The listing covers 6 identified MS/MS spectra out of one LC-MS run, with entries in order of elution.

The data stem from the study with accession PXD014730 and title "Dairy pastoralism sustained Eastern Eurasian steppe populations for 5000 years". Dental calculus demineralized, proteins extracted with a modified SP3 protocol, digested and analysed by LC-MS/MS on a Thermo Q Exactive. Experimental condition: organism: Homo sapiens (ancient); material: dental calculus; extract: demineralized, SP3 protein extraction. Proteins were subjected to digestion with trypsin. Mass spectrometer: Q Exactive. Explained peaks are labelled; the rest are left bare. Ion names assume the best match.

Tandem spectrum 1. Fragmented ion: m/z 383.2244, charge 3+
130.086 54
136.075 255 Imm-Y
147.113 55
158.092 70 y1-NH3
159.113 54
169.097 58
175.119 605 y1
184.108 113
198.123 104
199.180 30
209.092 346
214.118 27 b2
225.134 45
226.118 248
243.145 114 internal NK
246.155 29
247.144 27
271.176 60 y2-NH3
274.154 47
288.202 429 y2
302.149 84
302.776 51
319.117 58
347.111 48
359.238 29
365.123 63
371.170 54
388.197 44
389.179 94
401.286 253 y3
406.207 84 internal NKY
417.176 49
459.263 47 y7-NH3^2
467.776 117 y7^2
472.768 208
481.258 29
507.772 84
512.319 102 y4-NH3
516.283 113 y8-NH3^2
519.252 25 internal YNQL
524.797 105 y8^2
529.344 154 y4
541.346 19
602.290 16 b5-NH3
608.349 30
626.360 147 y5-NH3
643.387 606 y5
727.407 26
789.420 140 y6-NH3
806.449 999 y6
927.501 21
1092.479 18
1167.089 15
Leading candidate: VNKYNQLLR (confidence 99%)
Precursor mass error: +0.4 ppm; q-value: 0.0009; Residues whose order the peaks leave open: none

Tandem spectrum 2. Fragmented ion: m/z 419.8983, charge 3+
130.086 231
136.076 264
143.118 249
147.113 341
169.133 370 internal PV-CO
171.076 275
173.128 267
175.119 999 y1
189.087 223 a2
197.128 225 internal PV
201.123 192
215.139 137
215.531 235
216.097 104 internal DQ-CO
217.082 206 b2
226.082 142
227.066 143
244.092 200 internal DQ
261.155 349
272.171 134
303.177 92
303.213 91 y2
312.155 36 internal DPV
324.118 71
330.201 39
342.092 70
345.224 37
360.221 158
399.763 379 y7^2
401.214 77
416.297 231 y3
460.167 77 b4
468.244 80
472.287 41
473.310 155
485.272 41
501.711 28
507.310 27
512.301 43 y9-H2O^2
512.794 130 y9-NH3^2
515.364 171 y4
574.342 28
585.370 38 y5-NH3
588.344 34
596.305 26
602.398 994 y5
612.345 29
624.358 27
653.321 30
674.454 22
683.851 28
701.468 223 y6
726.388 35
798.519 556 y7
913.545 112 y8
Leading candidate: TDQDPVSVLKR (confidence 99%)
Precursor mass error: +0.5 ppm; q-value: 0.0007; Residues whose order the peaks leave open: T1-D2

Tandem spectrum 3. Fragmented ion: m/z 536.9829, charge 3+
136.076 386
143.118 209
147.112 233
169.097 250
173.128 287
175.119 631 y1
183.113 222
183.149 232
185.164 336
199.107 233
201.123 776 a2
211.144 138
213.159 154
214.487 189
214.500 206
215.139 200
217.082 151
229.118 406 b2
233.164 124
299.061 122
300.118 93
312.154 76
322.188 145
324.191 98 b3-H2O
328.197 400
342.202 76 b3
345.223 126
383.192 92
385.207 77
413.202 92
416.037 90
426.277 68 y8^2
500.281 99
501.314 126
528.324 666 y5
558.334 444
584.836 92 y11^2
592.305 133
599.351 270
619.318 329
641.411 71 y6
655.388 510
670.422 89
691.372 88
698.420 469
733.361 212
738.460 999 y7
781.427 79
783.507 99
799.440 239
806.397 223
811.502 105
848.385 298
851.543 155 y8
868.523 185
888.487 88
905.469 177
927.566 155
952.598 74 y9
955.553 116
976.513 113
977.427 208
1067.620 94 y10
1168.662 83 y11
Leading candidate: EVIVTDTLPIPAGKR (confidence 99%)
Precursor mass error: +1.4 ppm; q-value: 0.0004; Residues whose order the peaks leave open: E1-V2, P11-K14

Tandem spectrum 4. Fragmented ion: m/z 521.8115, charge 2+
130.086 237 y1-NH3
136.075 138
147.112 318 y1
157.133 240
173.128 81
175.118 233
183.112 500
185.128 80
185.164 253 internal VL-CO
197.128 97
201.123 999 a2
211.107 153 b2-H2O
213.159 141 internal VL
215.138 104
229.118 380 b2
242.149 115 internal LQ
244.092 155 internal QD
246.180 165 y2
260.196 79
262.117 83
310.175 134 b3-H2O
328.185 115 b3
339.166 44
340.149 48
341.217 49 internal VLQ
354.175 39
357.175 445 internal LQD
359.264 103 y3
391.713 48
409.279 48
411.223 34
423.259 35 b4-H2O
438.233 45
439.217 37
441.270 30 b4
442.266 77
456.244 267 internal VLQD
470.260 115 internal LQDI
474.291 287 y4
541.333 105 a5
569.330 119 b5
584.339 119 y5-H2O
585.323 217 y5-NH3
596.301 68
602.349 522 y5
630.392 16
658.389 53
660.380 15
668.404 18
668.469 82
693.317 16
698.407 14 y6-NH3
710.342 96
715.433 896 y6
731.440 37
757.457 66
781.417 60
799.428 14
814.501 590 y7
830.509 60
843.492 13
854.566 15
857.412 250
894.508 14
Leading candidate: EVVLQDIVK (confidence 99%)
Precursor mass error: +1.4 ppm; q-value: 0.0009; Residues whose order the peaks leave open: E1-V2

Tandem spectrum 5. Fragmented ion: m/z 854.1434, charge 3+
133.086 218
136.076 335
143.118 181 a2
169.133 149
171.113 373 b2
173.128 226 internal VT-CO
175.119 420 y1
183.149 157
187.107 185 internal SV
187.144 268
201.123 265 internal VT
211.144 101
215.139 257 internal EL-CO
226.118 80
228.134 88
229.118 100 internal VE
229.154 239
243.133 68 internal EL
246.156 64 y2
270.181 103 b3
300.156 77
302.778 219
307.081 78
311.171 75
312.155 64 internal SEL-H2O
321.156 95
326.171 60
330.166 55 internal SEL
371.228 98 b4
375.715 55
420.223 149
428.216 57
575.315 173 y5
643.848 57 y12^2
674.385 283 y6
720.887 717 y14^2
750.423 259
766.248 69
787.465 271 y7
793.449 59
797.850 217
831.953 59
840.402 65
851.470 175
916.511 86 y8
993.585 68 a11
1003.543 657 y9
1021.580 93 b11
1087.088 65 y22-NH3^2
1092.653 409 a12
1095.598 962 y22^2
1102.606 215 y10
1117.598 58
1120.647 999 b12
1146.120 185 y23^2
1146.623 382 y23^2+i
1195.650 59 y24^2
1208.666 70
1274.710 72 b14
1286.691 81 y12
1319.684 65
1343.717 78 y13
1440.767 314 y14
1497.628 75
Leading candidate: VAVTPPSRGGVVPGPSVSELVESLAR (confidence 99%)
Precursor mass error: +2.5 ppm; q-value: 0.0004; Residues whose order the peaks leave open: V1-A2, P5-V11, P15-S16, E22-L24

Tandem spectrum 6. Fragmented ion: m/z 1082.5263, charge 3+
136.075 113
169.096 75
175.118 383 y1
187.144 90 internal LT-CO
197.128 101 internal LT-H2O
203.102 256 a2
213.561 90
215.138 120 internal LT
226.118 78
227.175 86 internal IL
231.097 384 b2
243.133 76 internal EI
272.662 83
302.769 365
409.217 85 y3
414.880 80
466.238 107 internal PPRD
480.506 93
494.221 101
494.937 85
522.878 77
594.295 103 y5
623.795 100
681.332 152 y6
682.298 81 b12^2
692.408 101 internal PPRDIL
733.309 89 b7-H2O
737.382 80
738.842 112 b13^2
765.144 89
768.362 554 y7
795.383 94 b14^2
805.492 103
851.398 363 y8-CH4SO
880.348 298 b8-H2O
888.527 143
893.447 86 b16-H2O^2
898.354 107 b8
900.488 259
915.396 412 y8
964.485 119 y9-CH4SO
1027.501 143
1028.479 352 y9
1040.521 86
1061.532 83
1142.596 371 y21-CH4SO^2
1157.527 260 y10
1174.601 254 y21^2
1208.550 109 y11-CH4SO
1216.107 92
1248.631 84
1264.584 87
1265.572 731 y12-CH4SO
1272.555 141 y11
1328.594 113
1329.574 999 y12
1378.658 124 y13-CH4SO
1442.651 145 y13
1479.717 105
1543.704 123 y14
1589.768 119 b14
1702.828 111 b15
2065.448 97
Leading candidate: TESGFTQM[Oxidation]PPRDILLTIGDEIM[Oxidation]SSANSFR (confidence 99%)
Precursor mass error: +5.9 ppm; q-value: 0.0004; Residues whose order the peaks leave open: T1-E2, S3-M8, P9-D12, A25-N26, S27-F28